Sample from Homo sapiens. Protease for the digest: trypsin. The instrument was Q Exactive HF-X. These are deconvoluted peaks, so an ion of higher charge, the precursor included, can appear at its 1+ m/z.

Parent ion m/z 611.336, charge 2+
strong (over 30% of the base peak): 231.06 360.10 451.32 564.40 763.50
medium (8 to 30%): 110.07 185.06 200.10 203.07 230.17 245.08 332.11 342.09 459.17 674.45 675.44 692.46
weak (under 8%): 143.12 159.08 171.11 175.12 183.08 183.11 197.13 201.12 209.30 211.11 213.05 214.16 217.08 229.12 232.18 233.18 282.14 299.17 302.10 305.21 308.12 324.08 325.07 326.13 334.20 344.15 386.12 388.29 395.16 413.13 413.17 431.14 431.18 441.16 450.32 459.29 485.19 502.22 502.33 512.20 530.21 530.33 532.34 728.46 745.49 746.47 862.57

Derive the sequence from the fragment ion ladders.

Precursor m/z = 611.336, charge = 2+, neutral mass = 1220.657 Da.

y series, C-terminal residue first, counted from water plus a proton (19.018):
y1 451.32: +432.30 = K(+304.21)
y2 564.40: +113.08 = L/I
y3 692.46: +128.06 = Q
y4 763.50: +71.04 = A
y5 862.57: +99.07 = V
From the end of the y ladder to the whole peptide (MH+): 359.09 = residues not identified by this step

Take a proton (1.007) as the start and read the b series from the N-terminus:
b2 231.06: +230.05 = possibly D + D
b3 360.10: +129.04 = E
b4 459.17: +99.07 = V
b5 530.21: +71.04 = A
Step from the last b ion to MH+ less water: 673.44 = residues not identified by this step

So far the sequence reads {230.05}EVAQLK(tmtpro), with masses in place of the unread parts. L = Leu or Ile.

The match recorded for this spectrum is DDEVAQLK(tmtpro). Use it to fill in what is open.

The gap of 230.05 is DD, calculated 230.054.
Peptide mass: 1220.657 Da (calculated).

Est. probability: 99%
What each peak is:
ion	m/z
y(1)	451.32
y(2)	564.40
y(3)	692.46
y(4)	763.50
y(5)	862.57
b(2)	231.06
b(3)	360.10
b(4)	459.17
b(5)	530.21
y(3)-H2O	674.45
y(3)-NH3	675.44
y(4)-H2O	745.49
y(4)-NH3	746.47
b(2)-H2O	213.05
b(3)-H2O	342.09
b(4)-H2O	441.16
b(5)-H2O	512.20
a(2)	203.07
a(3)	332.11
a(4)	431.18
a(5)	502.22
int. VA-CO	143.12
int. VA	171.11
int. AQ	200.10
int. EV-CO	201.12
int. EV-H2O	211.11
int. DE-CO	217.08
int. EV	229.12
int. DE	245.08
int. VAQ	299.17
int. DEV-H2O	326.13
int. DEV	344.15
tag ion	305.21